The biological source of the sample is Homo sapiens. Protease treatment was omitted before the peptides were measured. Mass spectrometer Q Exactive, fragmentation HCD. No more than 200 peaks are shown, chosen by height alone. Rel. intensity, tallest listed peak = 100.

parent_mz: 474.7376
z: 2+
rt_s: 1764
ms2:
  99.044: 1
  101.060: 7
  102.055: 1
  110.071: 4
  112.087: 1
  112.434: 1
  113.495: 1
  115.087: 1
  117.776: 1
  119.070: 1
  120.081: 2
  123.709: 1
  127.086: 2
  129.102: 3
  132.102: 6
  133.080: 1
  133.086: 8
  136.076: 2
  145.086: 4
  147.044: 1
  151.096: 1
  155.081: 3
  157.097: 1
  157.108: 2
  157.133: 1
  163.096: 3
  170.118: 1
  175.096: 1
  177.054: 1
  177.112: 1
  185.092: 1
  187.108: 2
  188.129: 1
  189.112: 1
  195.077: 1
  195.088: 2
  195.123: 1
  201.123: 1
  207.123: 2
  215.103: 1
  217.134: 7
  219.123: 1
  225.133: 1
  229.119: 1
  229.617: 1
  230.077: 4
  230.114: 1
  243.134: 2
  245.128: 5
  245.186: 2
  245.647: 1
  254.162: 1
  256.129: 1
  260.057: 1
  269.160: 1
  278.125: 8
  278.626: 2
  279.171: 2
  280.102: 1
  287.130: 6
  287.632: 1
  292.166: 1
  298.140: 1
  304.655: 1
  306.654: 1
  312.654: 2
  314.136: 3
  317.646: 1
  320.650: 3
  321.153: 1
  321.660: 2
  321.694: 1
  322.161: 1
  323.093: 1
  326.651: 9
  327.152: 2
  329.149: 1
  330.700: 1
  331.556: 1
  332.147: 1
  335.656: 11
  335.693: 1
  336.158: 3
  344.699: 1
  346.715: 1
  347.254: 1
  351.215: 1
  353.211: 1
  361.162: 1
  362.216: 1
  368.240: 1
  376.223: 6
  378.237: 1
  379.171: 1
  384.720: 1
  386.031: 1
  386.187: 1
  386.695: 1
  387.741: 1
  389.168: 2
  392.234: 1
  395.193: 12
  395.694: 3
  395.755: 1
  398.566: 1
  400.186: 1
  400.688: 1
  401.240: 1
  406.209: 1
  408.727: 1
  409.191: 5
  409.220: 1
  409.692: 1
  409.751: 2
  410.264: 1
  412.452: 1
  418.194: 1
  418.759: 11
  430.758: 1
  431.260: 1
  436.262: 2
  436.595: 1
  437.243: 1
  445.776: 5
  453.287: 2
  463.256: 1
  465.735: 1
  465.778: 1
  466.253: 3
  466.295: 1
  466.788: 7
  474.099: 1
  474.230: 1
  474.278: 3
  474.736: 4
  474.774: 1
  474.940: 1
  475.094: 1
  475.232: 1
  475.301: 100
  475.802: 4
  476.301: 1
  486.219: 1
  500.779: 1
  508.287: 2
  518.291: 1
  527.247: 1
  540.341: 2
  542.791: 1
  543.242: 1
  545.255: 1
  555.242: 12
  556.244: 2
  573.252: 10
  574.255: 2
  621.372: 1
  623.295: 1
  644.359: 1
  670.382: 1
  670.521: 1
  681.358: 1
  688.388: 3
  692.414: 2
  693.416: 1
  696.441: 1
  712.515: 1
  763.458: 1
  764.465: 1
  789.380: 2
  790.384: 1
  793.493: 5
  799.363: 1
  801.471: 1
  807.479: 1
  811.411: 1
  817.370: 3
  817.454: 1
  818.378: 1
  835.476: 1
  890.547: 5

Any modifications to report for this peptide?
No, there is none to report.

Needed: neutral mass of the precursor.
947.461 Da [(m/z − 1.00728) × 2].

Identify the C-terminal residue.
L/I = leucine or isoleucine.

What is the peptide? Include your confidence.
HGHGPSPFL [99%]

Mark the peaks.
imm H (110.071); imm F (120.081); y1 (132.102); b2 (195.088); b6-H2O 2+ (278.125); b6-H2O 2+ 13C (278.626); y2 (279.171); b6 2+ (287.130); b6 2+ 13C (287.632); b3-H2O (314.136); b7-H2O 2+ (326.651); b7-H2O 2+ 13C (327.152); b3 (332.147); b7 2+ (335.656); b7 2+ 13C (336.158); y3 (376.223); internal-HGPS (379.171); b4 (389.168); b8-H2O 2+ (400.186); b8-H2O 2+ 13C (400.688); y8 2+ (406.209); b8 2+ (409.191); b8 2+ 13C (409.692); y4 (463.256); precursor-H2O 2+ (465.735); precursor 2+ (474.736); b5 (486.219); a6 (545.255); b6-H2O (555.242); b6-H2O 13C (556.244); b6 (573.252); b6 13C (574.255); a8 (789.380); a8 13C (790.384); b8-H2O (799.363); y8 (811.411); b8 (817.370); b8 13C (818.378)

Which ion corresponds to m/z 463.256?
The peak at m/z 463.256 is assigned to y4, which represents the last 4 residues (SPFL), charge 1+.